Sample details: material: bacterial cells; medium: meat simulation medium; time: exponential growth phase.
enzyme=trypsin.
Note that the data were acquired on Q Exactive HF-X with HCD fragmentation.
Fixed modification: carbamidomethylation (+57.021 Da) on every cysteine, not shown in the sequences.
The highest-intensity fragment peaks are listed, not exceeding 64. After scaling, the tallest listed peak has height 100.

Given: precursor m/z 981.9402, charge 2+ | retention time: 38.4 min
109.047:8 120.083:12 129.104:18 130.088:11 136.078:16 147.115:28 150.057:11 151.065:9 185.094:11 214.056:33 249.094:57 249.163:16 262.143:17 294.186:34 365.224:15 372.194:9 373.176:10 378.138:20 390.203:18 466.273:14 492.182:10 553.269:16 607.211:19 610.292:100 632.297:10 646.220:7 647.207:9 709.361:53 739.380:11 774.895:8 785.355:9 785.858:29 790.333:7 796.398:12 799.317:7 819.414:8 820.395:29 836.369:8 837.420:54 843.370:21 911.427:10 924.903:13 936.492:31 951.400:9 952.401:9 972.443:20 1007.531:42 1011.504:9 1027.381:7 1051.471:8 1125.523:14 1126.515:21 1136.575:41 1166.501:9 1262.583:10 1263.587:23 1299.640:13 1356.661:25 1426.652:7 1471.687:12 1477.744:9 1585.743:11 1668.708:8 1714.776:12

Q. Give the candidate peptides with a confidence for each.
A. TM(ox)ENDGYEAVQVGYQDK (99%)

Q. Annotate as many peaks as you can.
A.
- 129.10: y1-18
- 130.09: y1-17
- 136.08: immonium Y
- 147.12: y1
- 185.09: b2-64
- 249.09: b2
- 262.14: y2
- 372.19: y3-18
- 373.18: y3-17
- 378.14: b3
- 390.20: y3
- 492.18: b4
- 553.27: y4
- 607.21: b5
- 610.29: y5
- 646.22: b6-18
- 647.21: b6-17
- 709.36: y6
- 819.41: y7-18
- 820.40: y7-17
- 837.42: y7
- 936.49: y8
- 1007.53: y9
- 1027.38: b9
- 1136.58: y10
- 1299.64: y11
- 1356.66: y12
- 1471.69: y13
- 1585.74: y14
- 1714.78: y15